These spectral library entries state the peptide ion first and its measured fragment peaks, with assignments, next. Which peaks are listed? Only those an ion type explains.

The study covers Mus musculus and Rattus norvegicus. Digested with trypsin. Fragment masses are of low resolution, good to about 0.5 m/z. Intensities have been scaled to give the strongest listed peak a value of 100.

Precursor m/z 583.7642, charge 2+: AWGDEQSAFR
230.0|9 "a2"
258.1|16 "b2"
322.2|8 "y2"
393.2|5 "y3"
430.2|4 "b4"
480.3|18 "y4"
541.2|4 "b5-H2O"
548.3|28 "y9++"
608.3|15 "y5"
669.2|3 "b6-H2O"
670.3|4 "b6-NH3"
687.3|3 "b6"
737.4|14 "y6"
738.5|3 "y6 M+1"
845.3|3 "b8"
852.4|9 "y7"
891.5|2 "y8-H2O"
909.4|100 "y8"
Probability correct: 0.99

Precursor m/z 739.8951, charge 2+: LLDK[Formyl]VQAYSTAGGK
227.1|3 "b2"
261.1|5 "y3"
342.2|5 "b3"
433.2|4 "y5"
498.2|12 "b4"
520.2|34 "y6"
569.4|11 "a5 or y11++"
597.3|14 "b5"
683.3|59 "y7"
707.5|8 "b6-H2O"
754.4|56 "y8"
778.5|4 "b7-H2O"
796.3|11 "b7"
864.3|8 "y9-H2O"
865.4|22 "y9-NH3"
882.4|100 "y9"
941.6|3 "b8-H2O"
959.5|18 "b8"
981.5|40 "y10"
1046.5|4 "b9"
1137.6|6 "y11"
1252.6|29 "y12"
Probability correct: 0.90